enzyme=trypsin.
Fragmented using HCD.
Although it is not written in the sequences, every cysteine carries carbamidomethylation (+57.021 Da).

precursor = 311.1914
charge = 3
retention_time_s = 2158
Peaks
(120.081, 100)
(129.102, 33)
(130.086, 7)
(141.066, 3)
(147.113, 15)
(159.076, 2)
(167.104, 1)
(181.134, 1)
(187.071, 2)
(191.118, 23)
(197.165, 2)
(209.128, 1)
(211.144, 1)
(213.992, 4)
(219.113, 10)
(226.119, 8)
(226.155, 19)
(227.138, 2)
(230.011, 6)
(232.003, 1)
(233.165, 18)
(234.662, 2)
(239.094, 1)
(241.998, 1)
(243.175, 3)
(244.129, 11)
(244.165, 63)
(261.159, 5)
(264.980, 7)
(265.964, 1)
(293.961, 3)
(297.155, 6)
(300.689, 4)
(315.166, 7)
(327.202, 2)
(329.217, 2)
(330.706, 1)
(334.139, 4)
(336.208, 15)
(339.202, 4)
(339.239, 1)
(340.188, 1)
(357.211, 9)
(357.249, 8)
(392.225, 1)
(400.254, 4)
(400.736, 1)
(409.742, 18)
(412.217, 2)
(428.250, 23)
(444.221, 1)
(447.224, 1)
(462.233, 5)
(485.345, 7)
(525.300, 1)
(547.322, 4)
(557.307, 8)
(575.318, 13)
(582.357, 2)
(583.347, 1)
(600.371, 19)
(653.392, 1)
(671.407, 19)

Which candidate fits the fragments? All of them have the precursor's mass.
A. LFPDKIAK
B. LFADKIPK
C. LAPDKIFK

Candidate B: LFADKIPK. Matched b and y ions: 5 for A, 13 for B and 3 for C.

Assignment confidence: 99%
Peak identities: y1 147.113; y2 244.165; y3 357.249; y4 485.345; y4(2+) 243.175; y5 600.371; y5(2+) 300.689; y6 671.407; y6(2+) 336.208; y7(2+) 409.742; b2 261.159; b4 447.224; b5 575.318; y1-H2O 129.102; y1-NH3 130.086; y2-H2O 226.155; y2-NH3 227.138; y3-H2O 339.239; y4-NH3(2+) 234.662; y5-H2O 582.357; y5-NH3 583.347; y6-H2O 653.392; y6-H2O(2+) 327.202; y7-H2O(2+) 400.736; b5-H2O 557.307; a2 233.165; a5 547.322; AD-CO internal 159.076; AD internal 187.071; FA-CO internal 191.118; IP internal 211.144; FA internal 219.113; DK internal 244.129; ADK internal 315.166; FAD internal 334.139; DKI internal 357.211; ADKI internal 428.250; FADK internal 462.233; F immonium 120.081